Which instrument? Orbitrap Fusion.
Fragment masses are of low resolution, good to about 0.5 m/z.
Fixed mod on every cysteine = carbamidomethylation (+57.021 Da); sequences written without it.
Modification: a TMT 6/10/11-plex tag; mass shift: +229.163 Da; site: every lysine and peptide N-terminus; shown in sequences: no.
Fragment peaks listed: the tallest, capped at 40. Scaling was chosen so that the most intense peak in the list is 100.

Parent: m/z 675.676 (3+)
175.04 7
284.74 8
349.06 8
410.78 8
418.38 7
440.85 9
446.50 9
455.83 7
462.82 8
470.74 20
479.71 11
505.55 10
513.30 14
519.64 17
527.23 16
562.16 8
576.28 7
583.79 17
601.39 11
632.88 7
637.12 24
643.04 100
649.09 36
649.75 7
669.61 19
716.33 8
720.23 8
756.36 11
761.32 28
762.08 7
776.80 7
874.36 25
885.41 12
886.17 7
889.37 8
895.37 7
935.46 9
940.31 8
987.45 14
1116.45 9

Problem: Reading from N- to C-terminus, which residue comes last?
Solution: R, that is, arginine.

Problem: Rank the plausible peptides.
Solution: RLS[Phospho]ENEIICNALQR
Confidence in the match: 99%

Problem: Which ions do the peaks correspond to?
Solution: 175.04: y1 +R | 601.39: y5 | 761.32: y6 +C | 874.36: y7 +I | 987.45: y8 +I | 1116.45: y9 +E | 519.64: b6²⁺ | 576.28: b7²⁺ +I | 632.88: b8²⁺ +I | 284.74: b3-H3PO4²⁺ | 349.06: b4-H3PO4²⁺ | 470.74: b6-H3PO4²⁺ | 527.23: b7-H3PO4²⁺ | 583.79: b8-H3PO4²⁺ | 756.36: b11-H3PO4²⁺ | 643.04: prec-H3PO4³⁺ | 669.61: prec-H2O³⁺

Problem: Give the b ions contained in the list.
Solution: b6, b7 and b8.

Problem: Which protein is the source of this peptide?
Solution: Calcium-binding and coiled-coil domain-containing protein 2 (CALCOCO2, Q13137), residues 313 to 326.

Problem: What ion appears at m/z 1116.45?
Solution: m/z 1116.45 is y9: the last 9 residues (EIICNALQR), charge 1+.

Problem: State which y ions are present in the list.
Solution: y1, y5, y6, y7, y8 and y9.